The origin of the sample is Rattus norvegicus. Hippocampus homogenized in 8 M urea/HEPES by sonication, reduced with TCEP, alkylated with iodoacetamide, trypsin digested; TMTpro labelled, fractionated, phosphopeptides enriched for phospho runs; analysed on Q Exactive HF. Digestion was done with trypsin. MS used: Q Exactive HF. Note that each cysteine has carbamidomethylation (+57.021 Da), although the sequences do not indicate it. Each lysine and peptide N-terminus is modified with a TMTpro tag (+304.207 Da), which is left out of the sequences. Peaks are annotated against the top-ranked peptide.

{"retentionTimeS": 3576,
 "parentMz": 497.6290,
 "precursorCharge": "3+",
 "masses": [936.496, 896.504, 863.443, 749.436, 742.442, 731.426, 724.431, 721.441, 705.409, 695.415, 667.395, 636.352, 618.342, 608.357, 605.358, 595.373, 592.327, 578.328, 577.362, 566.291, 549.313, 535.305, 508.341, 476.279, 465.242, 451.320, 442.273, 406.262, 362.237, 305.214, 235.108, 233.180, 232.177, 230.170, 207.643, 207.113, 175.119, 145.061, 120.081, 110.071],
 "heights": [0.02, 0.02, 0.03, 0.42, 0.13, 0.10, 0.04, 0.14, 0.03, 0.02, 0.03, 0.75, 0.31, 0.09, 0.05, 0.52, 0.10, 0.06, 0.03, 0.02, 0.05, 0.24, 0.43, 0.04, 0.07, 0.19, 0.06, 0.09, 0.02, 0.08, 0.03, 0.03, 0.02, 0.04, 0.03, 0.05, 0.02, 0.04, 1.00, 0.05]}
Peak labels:
451.320  y1+ +K
508.341  y2+ +G
595.373  y3+ +S
742.442  y4+ +F
406.262  b1+ +T
535.305  b2+ +E
636.352  b3+ +T
749.436  b4+ +L
896.504  b5+ +F
577.362  y3-H2O+
724.431  y4-H2O+
618.342  b3-H2O+
731.426  b4-H2O+
608.357  a3+
721.441  a4+
145.061  SG internal
207.113  FS-CO internal
235.108  FS internal
120.081  imm(F)
305.214  tag ion
Match: TETLFSGK
Certainty: almost certain, 99%
Other possibilities: none
Theoretical neutral mass: 1489.8637 Da; Error: +1.0 ppm; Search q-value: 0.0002; Protein: G protein-regulated inducer of neurite outgrowth 1 (Gprin1, A0A8I6AJM0); Observed mass: 1489.865 Da; Order not shown by the fragments: none